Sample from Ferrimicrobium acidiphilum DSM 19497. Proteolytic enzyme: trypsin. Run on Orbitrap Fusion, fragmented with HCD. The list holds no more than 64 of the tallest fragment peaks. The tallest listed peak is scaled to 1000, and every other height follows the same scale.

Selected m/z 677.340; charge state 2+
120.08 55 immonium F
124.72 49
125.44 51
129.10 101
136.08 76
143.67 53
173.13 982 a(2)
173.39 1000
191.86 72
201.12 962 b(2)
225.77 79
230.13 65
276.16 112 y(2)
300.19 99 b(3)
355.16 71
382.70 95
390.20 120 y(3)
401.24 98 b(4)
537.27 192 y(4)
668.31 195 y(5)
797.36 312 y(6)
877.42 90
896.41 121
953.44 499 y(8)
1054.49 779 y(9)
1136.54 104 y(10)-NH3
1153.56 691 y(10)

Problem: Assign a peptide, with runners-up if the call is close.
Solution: TVVTGVEMFNKE
Match probability: 0.99